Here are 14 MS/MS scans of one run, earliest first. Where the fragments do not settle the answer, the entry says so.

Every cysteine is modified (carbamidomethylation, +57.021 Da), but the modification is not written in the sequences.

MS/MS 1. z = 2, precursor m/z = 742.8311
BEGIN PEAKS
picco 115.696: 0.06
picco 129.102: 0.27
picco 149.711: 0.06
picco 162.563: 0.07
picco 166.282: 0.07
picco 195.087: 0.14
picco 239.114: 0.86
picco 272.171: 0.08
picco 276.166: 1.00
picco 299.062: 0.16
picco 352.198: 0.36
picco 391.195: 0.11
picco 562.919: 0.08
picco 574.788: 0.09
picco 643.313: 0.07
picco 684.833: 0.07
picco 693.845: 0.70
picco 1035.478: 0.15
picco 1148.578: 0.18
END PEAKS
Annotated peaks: 276.166 (y2 +TR); 391.195 (y3 +D); 239.114 (b2 +TH); 352.198 (b3 +L); 1035.478 (y9-H3PO4); 1148.578 (y10-H3PO4); 574.788 (y10-H3PO4^2); 643.313 (y11-H3PO4^2); 693.845 (precursor-H3PO4^2)
First choice: THLCSLS(ph)KSDTR
P(correct): 0.30
Other candidates: THLCS(ph)LSKSDTR 0.30; THLCSLSKS(ph)DTR 0.25
These differ only in where the modification sits.
Precursor neutral mass: 1483.648 Da

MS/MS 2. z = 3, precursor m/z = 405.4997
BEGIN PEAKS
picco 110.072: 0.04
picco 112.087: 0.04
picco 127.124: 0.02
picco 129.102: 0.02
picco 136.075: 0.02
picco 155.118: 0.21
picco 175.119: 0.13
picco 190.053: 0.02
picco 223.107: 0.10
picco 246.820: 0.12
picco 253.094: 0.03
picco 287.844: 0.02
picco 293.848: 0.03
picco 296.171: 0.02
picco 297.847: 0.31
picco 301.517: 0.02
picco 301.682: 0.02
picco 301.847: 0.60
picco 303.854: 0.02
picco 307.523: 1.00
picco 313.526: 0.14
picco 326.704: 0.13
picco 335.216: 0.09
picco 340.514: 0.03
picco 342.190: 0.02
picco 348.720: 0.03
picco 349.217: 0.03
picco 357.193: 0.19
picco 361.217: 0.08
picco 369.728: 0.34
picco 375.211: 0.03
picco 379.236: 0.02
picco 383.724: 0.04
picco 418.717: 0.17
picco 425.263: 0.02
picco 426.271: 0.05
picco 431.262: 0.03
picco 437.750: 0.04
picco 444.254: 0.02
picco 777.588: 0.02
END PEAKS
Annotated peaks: 175.119 (y1 +R); 326.704 (y5^2); 383.724 (y6^2 +N); 375.211 (y6-NH3^2); 110.072 (H immonium); 112.087 (R-NH3 immonium)
First choice: NS(ph)S(ph)NLARHR
P(correct): 0.90
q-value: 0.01; Precursor neutral mass: 1213.477 Da

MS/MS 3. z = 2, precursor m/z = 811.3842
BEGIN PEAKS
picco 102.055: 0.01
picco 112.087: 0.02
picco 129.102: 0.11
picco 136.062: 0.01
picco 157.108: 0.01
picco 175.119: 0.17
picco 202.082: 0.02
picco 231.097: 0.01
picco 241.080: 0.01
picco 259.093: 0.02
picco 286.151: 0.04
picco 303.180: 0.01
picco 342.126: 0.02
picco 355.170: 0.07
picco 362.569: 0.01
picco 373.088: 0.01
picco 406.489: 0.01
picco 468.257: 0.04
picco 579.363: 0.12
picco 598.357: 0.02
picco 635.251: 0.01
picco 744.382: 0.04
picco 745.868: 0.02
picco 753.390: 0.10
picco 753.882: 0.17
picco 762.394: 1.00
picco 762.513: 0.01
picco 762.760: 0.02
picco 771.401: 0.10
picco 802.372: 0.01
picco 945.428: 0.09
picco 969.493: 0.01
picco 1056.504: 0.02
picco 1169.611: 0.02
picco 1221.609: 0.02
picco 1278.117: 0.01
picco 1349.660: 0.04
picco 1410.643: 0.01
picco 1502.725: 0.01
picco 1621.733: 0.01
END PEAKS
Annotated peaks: 175.119 (y1 +R); 579.363 (y4 +LYK); 969.493 (y8); 1169.611 (y10 +LS); 286.151 (b2 +RE); 157.108 (y1-H2O); 355.170 (b3-H3PO4); 468.257 (b4-H3PO4); 635.251 (b5-H2O); 945.428 (b9-H3PO4); 1349.660 (b12-H3PO4); 762.394 (precursor-H3PO4^2); 802.372 (precursor-H2O^2); 102.055 (E immonium); 112.087 (R-NH3 immonium)
First choice: RES(ph)LSTSSDLYKR
P(correct): 0.99
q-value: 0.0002; Precursor neutral mass: 1620.754 Da

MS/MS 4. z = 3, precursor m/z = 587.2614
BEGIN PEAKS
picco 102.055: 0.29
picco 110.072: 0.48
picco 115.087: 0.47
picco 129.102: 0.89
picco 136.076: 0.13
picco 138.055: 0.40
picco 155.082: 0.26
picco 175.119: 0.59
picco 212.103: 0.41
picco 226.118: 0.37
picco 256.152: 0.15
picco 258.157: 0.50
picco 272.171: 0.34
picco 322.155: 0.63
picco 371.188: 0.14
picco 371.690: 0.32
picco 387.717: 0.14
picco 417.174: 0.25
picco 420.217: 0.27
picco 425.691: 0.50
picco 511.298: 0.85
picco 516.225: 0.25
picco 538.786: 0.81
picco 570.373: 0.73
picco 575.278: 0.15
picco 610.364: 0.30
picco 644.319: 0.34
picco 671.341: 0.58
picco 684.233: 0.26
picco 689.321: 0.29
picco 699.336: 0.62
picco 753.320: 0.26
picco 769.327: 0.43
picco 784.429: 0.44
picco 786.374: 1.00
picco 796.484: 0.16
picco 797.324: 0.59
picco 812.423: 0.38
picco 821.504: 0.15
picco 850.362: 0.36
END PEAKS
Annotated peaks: 175.119 (y1 +R); 322.155 (y2 +M(ox)); 753.320 (y6); 850.362 (y7 +P); 425.691 (y7^2); 684.233 (b6); 797.324 (b7 +I); 258.157 (y2-CH4SO); 575.278 (y5-CH4SO); 689.321 (y6-CH4SO); 786.374 (y7-CH4SO); 417.174 (y7-NH3^2); 699.336 (b7-H3PO4); 812.423 (b8-H3PO4); 769.327 (a7); 102.055 (E immonium)
First choice: RSES(ph)SGILPNTTDM(ox)R
P(correct): 0.40
Other candidates: RS(ph)ESSGILPNTTDM(ox)R 0.30; RSESS(ph)GILPNTTDM(ox)R 0.20
These differ only in where the modification sits.
Precursor neutral mass: 1758.762 Da

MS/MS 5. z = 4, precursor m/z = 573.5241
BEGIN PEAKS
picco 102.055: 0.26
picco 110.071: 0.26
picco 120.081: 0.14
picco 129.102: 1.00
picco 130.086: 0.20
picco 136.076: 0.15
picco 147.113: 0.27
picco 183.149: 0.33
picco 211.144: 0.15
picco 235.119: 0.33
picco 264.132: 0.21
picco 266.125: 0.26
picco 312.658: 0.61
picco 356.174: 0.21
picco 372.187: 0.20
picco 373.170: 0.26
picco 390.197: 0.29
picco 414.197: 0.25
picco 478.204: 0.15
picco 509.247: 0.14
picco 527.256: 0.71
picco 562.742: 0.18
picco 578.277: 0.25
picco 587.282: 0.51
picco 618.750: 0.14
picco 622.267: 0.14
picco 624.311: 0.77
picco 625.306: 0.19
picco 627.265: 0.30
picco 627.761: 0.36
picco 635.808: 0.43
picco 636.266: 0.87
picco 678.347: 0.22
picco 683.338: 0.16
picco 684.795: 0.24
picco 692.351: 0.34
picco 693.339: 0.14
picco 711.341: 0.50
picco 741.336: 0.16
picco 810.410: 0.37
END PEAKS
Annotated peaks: 147.113 (y1 +K); 390.197 (y3 +QD); 527.256 (y4 +H); 264.132 (y4^2); 624.311 (y5 +P); 312.658 (y5^2); 711.341 (y6 +S); 356.174 (y6^2); 810.410 (y7 +V); 636.266 (b10^2); 684.795 (b11^2 +P); 741.336 (b12^2 +L); 129.102 (y1-H2O); 130.086 (y1-NH3); 372.187 (y3-H2O); 373.170 (y3-NH3); 509.247 (y4-H2O); 414.197 (b4-H3PO4); 562.742 (b9-H2O^2); 587.282 (b10-H3PO4^2); 627.265 (b10-H2O^2); 627.761 (b10-NH3^2); 635.808 (b11-H3PO4^2); 692.351 (b12-H3PO4^2); 183.149 (internal-PL-CO); 211.144 (internal-PL); 235.119 (internal-PH); 266.125 (internal-HQ); 478.204 (internal-PHQD); 102.055 (E immonium); 110.071 (H immonium); 120.081 (F immonium)
First choice: KSES(ph)PFRETEPLVSPHQDK
P(correct): 0.75
Other candidates: KS(ph)ESPFRETEPLVSPHQDK 0.20; KSESPFRET(ph)EPLVSPHQDK 0.05
These differ only in where the modification sits.
Precursor neutral mass: 2290.067 Da

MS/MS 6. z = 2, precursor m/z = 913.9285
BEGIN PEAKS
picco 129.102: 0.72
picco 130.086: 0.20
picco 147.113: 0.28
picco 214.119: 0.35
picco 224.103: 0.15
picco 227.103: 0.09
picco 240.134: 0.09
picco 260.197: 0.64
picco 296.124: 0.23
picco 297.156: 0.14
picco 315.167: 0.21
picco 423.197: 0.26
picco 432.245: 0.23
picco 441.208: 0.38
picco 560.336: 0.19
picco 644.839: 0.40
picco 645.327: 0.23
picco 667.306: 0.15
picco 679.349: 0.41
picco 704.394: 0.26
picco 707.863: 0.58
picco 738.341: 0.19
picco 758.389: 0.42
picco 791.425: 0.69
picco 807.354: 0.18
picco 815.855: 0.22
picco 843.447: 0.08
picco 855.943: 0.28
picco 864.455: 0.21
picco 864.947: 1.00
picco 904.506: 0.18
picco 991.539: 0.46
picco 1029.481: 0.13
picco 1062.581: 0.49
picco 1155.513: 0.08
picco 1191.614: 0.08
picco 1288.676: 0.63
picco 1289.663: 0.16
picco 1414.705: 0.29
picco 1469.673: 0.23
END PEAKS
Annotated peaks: 147.113 (y1 +K); 260.197 (y2 +L); 432.245 (y4 +GD); 560.336 (y5 +K); 704.394 (y7 +GS); 791.425 (y8 +S); 904.506 (y9 +I); 991.539 (y10 +S); 1062.581 (y11 +A); 1191.614 (y12 +E); 1288.676 (y13 +P); 644.839 (y13^2); 214.119 (b3 +GGV); 315.167 (b4 +T); 129.102 (y1-H2O); 130.086 (y1-NH3); 679.349 (y14-H3PO4^2); 1414.705 (y15-H3PO4); 707.863 (y15-H3PO4^2); 758.389 (y16-H3PO4^2); 297.156 (b4-H2O); 441.208 (b6-H3PO4); 667.306 (b8-H3PO4); 738.341 (b9-H3PO4); 1469.673 (b17-H3PO4); 864.947 (precursor-H3PO4^2); 227.103 (internal-PE)
First choice: GGVTGS(ph)PEASISGSKGDLK
P(correct): 0.99
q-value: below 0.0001; Precursor neutral mass: 1825.842 Da

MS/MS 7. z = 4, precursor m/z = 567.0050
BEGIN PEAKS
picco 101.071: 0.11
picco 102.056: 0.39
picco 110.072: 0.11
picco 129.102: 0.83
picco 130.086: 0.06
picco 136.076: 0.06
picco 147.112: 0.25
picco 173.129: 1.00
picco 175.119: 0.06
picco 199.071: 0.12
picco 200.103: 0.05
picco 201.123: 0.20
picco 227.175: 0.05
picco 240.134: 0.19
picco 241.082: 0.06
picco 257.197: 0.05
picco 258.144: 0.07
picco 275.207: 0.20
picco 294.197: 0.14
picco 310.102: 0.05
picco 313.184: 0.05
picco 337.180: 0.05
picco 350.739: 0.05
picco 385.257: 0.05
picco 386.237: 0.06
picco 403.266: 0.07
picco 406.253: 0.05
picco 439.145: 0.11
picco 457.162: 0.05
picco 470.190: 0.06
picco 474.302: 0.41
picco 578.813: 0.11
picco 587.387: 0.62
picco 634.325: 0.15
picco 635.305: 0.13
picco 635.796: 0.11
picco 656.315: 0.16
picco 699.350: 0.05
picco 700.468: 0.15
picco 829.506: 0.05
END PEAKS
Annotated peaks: 147.112 (y1 +K); 275.207 (y2 +K); 403.266 (y3 +Q); 474.302 (y4 +A); 587.387 (y5 +L); 294.197 (y5^2); 700.468 (y6 +I); 350.739 (y6^2); 829.506 (y7 +E); 201.123 (b2 +SL); 129.102 (y1-H2O); 130.086 (y1-NH3); 257.197 (y2-H2O); 385.257 (y3-H2O); 386.237 (y3-NH3); 406.253 (y7-H2O^2); 578.813 (y10-H3PO4^2); 173.129 (a2); 200.103 (internal-AQ); 227.175 (internal-IL); 240.134 (internal-KE-H2O); 258.144 (internal-KE); 313.184 (internal-LAQ); 101.071 (Q immonium); 102.056 (E immonium)
First choice: SLKES(ph)EQES(ph)EEEILAQKK
P(correct): 0.95
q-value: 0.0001; Precursor neutral mass: 2263.991 Da

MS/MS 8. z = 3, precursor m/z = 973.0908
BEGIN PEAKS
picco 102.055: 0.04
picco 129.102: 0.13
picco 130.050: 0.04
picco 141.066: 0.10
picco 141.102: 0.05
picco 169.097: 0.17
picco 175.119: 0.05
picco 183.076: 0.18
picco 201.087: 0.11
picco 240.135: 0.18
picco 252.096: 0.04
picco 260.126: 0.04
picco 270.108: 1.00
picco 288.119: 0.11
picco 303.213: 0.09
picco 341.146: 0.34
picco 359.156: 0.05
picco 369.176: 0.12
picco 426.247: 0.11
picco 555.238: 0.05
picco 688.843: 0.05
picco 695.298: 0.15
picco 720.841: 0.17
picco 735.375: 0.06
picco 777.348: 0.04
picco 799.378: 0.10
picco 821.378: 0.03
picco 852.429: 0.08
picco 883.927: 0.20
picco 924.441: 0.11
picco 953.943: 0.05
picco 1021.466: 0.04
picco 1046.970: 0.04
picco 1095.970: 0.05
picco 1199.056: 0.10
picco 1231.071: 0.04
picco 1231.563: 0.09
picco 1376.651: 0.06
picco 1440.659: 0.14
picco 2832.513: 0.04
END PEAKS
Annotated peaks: 175.119 (y1 +R); 426.247 (y4 +PGP); 799.378 (y7 +PEM(ox)); 720.841 (y13^2); 883.927 (y16^2 +PTQ); 1095.970 (y20^2); 130.050 (b1 +(ac)-S); 201.087 (b2 +A); 288.119 (b3 +S); 359.156 (b4 +A); 735.375 (y7-CH4SO); 688.843 (y13-CH4SO^2); 953.943 (y18-H3PO4^2); 1046.970 (y20-H3PO4^2); 1231.071 (y24-H3PO4^2); 183.076 (b2-H2O); 270.108 (b3-H2O); 341.146 (b4-H2O); 102.055 (a1); 260.126 (a3); 141.102 (internal-AP-CO); 169.097 (internal-AP); 240.135 (internal-APA); 369.176 (internal-PAAE); 555.238 (internal-PAAEGE); 1231.563 (y24-H3PO4^2 isotope)
First choice: (ac)-SASAPAAEGEGT(ph)PTQPASEKEPEM(ox)PGPR
P(correct): 0.90
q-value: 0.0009; Precursor neutral mass: 2916.251 Da

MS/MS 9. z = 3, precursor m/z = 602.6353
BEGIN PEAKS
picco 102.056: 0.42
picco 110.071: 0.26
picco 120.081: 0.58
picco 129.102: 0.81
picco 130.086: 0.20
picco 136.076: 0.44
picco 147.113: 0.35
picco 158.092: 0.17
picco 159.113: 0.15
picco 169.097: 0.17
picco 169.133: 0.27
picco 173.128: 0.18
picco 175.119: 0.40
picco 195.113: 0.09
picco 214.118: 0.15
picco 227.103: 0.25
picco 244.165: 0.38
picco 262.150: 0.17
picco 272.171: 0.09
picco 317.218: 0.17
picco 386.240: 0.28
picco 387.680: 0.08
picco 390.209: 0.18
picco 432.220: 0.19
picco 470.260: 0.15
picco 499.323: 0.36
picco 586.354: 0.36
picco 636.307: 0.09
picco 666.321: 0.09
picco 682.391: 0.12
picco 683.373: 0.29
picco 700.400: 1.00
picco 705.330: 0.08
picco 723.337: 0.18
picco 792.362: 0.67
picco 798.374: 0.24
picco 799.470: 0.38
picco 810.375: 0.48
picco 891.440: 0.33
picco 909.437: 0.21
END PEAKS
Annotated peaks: 147.113 (y1 +K); 317.218 (y3 +GL); 159.113 (y3^2); 798.374 (y7); 666.321 (b7); 723.337 (b8 +G); 810.375 (b9 +S); 909.437 (b10 +V); 129.102 (y1-H2O); 130.086 (y1-NH3); 386.240 (y4-H3PO4); 499.323 (y5-H3PO4); 586.354 (y6-H3PO4); 700.400 (y7-H3PO4); 799.470 (y8-H3PO4); 705.330 (b8-H2O); 792.362 (b9-H2O); 891.440 (b10-H2O); 214.118 (internal-VN); 110.071 (H immonium)
First choice: SSPHGSLGSVVNSLS(ph)GLK
P(correct): 0.85
Precursor neutral mass: 1804.884 Da

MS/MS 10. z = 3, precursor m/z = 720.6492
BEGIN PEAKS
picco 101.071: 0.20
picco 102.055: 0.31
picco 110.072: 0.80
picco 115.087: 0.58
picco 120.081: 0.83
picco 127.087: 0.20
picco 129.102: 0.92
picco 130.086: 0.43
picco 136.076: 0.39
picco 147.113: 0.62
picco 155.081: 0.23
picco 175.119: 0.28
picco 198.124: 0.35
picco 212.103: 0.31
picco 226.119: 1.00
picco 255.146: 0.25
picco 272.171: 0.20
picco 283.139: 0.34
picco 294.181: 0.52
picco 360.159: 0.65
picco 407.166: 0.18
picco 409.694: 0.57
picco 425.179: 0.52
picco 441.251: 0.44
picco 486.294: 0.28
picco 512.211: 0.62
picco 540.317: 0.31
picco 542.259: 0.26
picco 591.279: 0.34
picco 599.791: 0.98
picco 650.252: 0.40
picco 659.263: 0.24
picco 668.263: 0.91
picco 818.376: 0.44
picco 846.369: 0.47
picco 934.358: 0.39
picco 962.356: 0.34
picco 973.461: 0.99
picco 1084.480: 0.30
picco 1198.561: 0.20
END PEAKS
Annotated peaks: 147.113 (y1 +K); 294.181 (y2 +F); 441.251 (y3 +F); 540.317 (y4 +V); 973.461 (y9); 1198.561 (y11 +PQ); 599.791 (y11^2); 425.179 (b4); 512.211 (b5 +S); 962.356 (b9); 129.102 (y1-H2O); 130.086 (y1-NH3); 542.259 (y10-H2O^2); 591.279 (y11-NH3^2); 407.166 (b4-H2O); 668.263 (b7-H3PO4); 198.124 (internal-PQ-CO); 226.119 (internal-PQ); 283.139 (internal-PQG); 101.071 (Q immonium); 110.072 (H immonium); 120.081 (F immonium)
First choice: (ac)-ASSHSSS(ph)PVPQGSSSDVFFK
P(correct): 0.80
Other candidates: (ac)-ASSHSS(ph)SPVPQGSSSDVFFK 0.10
These differ only in where the modification sits.
Precursor neutral mass: 2158.926 Da

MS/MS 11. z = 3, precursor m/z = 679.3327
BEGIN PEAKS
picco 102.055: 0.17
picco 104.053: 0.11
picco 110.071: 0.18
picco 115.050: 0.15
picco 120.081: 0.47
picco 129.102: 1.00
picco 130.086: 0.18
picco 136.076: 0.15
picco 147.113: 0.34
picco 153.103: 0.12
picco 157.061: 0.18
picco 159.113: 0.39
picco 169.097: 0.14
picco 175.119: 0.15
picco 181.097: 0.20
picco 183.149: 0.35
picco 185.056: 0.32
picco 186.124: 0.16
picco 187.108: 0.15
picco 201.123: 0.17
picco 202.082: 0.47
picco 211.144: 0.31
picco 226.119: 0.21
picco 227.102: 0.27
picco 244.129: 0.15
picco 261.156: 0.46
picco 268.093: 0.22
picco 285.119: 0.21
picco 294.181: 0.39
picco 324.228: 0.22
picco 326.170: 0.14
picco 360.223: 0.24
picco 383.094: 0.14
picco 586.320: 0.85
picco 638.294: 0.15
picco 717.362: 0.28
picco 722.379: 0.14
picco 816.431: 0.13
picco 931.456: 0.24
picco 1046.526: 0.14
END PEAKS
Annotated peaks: 147.113 (y1 +K); 261.156 (y2 +N); 360.223 (y3 +V); 586.320 (y5 +PE); 717.362 (y6 +M); 816.431 (y7 +V); 931.456 (y8 +D); 722.379 (y13^2); 202.082 (b2 +SN); 383.094 (b3 +T(ph)); 129.102 (y1-H2O); 130.086 (y1-NH3); 244.129 (y2-NH3); 185.056 (b2-NH3); 285.119 (b3-H3PO4); 183.149 (internal-PI-CO); 186.124 (internal-GK); 211.144 (internal-PI); 227.102 (internal-PE); 324.228 (internal-PIL); 326.170 (internal-PEV); 102.055 (E immonium); 104.053 (M immonium)
First choice: SNT(ph)PILVDGKDVMPEVNK
P(correct): 0.98
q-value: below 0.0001; Precursor neutral mass: 2034.976 Da

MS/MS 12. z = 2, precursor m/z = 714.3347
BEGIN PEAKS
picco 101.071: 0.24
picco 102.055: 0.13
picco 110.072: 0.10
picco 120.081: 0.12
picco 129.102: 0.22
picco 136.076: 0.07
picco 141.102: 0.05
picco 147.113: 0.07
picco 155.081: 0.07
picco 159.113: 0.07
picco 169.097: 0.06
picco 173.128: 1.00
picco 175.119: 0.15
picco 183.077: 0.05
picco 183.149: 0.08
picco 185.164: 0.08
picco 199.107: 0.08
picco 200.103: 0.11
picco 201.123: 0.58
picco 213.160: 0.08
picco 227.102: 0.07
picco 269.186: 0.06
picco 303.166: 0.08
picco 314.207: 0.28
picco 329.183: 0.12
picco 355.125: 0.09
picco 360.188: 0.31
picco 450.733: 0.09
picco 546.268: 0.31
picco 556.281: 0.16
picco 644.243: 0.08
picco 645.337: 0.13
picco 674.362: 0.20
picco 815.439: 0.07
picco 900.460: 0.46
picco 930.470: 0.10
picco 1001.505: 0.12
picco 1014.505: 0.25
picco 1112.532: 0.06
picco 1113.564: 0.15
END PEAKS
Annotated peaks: 147.113 (y1 +K); 644.243 (y5); 201.123 (b2 +SI); 329.183 (b3 +Q); 129.102 (y1-H2O); 303.166 (y3-H3PO4); 360.188 (y4-H3PO4); 546.268 (y5-H3PO4); 645.337 (y6-H3PO4); 815.439 (y8-H3PO4); 930.470 (y9-H3PO4); 1001.505 (y10-H3PO4); 173.128 (a2); 185.164 (internal-LV-CO); 200.103 (internal-QA); 213.160 (internal-LV); 101.071 (Q immonium)
First choice: SIQADGLVWGSS(ph)K
P(correct): 0.55
Other candidates: SIQADGLVWGS(ph)SK 0.45
These differ only in where the modification sits.
Precursor neutral mass: 1426.655 Da

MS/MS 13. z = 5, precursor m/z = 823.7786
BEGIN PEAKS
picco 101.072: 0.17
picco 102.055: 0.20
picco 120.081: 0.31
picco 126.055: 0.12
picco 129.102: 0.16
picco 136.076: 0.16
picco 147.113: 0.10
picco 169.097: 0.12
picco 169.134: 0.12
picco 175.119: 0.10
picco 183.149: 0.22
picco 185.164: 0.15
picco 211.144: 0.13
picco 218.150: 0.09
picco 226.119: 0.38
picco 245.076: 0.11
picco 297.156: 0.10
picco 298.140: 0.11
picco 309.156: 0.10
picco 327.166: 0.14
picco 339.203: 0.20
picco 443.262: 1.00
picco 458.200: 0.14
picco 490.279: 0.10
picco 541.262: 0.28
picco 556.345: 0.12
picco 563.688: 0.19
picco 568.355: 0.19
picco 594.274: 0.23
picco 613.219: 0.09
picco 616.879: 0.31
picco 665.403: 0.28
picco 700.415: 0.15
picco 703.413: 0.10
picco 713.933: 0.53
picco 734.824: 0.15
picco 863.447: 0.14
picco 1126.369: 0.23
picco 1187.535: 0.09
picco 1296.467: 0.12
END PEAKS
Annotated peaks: 147.113 (y1 +K); 218.150 (y2 +A); 443.262 (y4 +PQ); 556.345 (y5 +I); 703.413 (y6 +F); 863.447 (y7 +C); 1126.369 (b10); 563.688 (b10^2); 613.219 (b11^2 +V); 1296.467 (b12 +A); 129.102 (y1-H2O); 297.156 (internal-PQA); 309.156 (internal-PQT-H2O); 327.166 (internal-PQT); 339.203 (internal-PIQ); 541.262 (internal-PQTVD); 101.072 (Q immonium); 102.055 (E immonium); 120.081 (F immonium); 136.076 (Y immonium)
First choice: ARDS(ph)DGAEEDVALTSYGTPIQPQTVDPTQECFIPQAK
P(correct): 0.90
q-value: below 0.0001; Precursor neutral mass: 4113.857 Da

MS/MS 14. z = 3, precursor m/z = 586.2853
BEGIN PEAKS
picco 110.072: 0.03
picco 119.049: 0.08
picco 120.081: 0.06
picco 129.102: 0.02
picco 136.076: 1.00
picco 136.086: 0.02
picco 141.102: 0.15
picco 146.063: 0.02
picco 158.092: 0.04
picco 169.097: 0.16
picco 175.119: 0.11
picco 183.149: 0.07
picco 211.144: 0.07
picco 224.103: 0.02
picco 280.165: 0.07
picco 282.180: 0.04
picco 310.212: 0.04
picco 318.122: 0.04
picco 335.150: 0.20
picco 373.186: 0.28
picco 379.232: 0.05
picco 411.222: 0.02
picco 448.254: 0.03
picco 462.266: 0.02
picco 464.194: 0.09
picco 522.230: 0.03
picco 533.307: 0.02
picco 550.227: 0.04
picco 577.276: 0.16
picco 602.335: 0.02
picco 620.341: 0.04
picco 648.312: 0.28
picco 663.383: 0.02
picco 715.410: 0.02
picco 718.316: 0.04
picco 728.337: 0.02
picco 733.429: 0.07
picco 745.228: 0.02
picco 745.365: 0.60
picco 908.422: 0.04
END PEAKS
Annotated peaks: 175.119 (y1 +R); 335.150 (y2 +C); 464.194 (y3 +E); 577.276 (y4 +L); 648.312 (y5 +A); 745.365 (y6 +P); 373.186 (y6^2); 908.422 (y7 +Y); 550.227 (b5); 158.092 (y1-NH3); 318.122 (y2-NH3); 728.337 (y6-NH3); 718.316 (b7-H2O); 522.230 (a5); 141.102 (internal-PA-CO); 169.097 (internal-PA); 183.149 (internal-PL-CO); 211.144 (internal-PL); 282.180 (internal-PAL); 310.212 (internal-PLV); 411.222 (internal-PALE); 136.076 (Y immonium)
First choice: ATS(ph)PLVSLYPALECR
P(correct): 0.80
Other candidates: AT(ph)SPLVSLYPALECR 0.15
These differ only in where the modification sits.
Precursor neutral mass: 1755.834 Da

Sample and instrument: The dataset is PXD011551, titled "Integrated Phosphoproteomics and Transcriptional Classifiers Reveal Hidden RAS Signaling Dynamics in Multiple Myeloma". Sample from Homo sapiens. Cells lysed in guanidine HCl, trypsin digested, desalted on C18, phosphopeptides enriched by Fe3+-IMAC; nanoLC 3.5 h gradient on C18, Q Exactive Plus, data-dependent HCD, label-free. Sample details: health: multiple myeloma; strain: AMO-1; extract: phosphopeptide enrichment (Fe3+-IMAC). Enzyme: trypsin. Spectra were acquired by HCD fragmentation; the instrument was Q Exactive Plus.